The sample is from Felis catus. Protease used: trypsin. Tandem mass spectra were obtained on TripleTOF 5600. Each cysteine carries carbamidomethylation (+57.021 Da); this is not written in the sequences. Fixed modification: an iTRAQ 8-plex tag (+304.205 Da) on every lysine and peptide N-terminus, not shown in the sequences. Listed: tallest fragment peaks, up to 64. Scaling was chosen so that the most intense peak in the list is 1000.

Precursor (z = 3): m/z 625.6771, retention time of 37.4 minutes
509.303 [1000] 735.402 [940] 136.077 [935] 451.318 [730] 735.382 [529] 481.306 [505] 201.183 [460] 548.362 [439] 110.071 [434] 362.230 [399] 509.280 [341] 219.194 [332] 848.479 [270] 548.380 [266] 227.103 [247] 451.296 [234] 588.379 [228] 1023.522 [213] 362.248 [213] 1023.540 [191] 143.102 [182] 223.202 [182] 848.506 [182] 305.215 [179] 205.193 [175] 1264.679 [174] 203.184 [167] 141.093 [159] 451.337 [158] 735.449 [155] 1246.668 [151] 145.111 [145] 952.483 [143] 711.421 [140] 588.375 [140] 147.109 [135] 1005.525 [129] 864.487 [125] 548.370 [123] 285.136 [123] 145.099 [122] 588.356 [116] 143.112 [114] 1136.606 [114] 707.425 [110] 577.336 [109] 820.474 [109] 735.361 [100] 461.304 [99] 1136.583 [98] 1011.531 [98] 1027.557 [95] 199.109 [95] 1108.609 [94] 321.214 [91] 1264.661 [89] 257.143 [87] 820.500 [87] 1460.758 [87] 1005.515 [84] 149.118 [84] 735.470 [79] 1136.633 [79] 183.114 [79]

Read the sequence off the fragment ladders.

With a charge of 3+, the precursor at m/z 625.6771 amounts to 1874.009 Da as a neutral molecule.

y ladder, starting at 19.018 for water plus a proton, read from the C-terminus:
y1 451.318: +432.300 = K(+304.21)
y2 588.379: +137.061 = H
y3 735.449: +147.070 = F
y4 864.487: +129.038 = E
y5 1027.557: +163.070 = Y
What is left from the last y ion to MH+: 847.46 = a gap, not read here

b ladder, read from the N-terminal end, beginning with a proton (1.007):
b1 362.230: +361.223 = G with the terminal +304.21
b2 509.303: +147.073 = F
b4 735.402: +226.099 = a gap that fits E + P (order open)
b5 848.479: +113.077 = L/I
b6 1011.531: +163.052 = Y

Combined: GF(226.099 Da)LYEFHK. These steps give only the mass of each gap. L stands for leucine or isoleucine, which have the same mass.

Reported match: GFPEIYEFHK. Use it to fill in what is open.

PE weighs 226.095, for the gap of 226.099.
The whole peptide comes to 1874.019 Da, against 1874.009 measured.

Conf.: 99%
Assignments: 110.071 imm(H), 136.077 imm(Y), 199.109 internal PE-CO, 227.103 internal PE, 285.136 internal FH, 305.215 cleaved tag, 362.230 b(1), 451.318 y(1), 481.306 a(2), 509.303 b(2), 588.356 b(3)-H2O, 588.379 y(2), 735.402 b(4), 735.449 y(3), 848.479 b(5), 864.487 y(4), 1011.531 b(6), 1027.557 y(5)